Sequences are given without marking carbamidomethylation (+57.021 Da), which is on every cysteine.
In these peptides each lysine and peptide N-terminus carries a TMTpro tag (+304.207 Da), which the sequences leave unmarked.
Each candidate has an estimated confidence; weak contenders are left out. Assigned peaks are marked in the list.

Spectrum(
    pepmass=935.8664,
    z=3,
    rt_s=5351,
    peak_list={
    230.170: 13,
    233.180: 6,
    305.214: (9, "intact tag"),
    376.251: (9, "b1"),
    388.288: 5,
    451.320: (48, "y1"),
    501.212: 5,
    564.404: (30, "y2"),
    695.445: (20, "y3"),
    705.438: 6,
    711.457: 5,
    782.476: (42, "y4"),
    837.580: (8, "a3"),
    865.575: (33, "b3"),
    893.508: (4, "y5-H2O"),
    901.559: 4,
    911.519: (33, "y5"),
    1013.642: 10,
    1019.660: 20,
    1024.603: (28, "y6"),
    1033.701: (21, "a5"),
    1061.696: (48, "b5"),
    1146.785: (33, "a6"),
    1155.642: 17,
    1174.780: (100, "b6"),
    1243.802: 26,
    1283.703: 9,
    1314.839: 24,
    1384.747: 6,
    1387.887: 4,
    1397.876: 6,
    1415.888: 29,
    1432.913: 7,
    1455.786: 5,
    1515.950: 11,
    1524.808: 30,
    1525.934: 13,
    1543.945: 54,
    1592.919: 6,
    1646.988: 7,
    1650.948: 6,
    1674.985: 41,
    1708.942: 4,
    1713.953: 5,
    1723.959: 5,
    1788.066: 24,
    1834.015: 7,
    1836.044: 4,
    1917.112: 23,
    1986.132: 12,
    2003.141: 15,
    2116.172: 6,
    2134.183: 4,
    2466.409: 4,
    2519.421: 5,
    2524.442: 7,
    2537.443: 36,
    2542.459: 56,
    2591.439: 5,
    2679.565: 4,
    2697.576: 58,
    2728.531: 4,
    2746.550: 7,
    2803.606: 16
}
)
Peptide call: AGKPVICATQM[Oxidation]LESMIK
Confidence: 0.90
Other contenders: AGKP[Oxidation]VICATQMLESMIK, 0.05
PTMs: oxidation on M11
Calculated mass: 2804.5784 Da
Error: -0.4 ppm
Intensity explained: 41%
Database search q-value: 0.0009
Observed mass: 2804.577 Da

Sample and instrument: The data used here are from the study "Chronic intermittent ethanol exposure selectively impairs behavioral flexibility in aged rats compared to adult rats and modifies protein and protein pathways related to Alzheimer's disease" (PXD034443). Sample source (organism): Rattus norvegicus. Conditions of this sample: material: hippocampus; time: young adult (8 weeks old at start); tmt mix: ethanol gavage and water gavage rats; fraction: 20. Proteins were cut into peptides with trypsin. Measurements were performed with Q Exactive HF as the instrument.